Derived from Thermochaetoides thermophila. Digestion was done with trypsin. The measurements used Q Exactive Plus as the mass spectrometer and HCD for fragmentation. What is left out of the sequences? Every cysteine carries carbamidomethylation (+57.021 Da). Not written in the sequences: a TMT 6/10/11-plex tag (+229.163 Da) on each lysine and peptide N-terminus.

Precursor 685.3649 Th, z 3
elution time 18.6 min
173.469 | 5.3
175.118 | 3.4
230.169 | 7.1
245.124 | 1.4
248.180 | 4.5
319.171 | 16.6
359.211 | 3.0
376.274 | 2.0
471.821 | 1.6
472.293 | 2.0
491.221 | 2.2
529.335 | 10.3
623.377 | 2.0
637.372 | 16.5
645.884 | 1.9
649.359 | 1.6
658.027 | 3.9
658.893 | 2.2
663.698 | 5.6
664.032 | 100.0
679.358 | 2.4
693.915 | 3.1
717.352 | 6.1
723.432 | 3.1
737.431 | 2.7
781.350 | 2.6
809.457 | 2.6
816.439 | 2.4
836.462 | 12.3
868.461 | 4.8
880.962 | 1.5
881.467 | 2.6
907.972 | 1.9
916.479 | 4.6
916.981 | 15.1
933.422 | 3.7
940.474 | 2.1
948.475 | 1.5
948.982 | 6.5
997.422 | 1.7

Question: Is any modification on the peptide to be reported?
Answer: Reportable modification: yes; oxidation on M10.

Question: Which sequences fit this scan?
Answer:
1) ELLKDTDLSM(+15.99)DGSR (very high)

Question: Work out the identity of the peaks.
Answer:
175.12,y1
319.17,y3
781.35,y7
997.42,y9
359.21,b1
472.29,b2
471.82,b4++
529.34,b5++
637.37,b7++
693.92,b8++
737.43,b9++
868.46,b11++
245.12,y2-NH3
717.35,y7-CH4SO
933.42,y9-CH4SO
664.03,parent-CH4SO+++
679.36,parent-H2O+++
230.17,cleaved tag

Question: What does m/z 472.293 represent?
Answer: The ion b2 accounts for m/z 472.293: the first 2 residues (EL), charge 1+.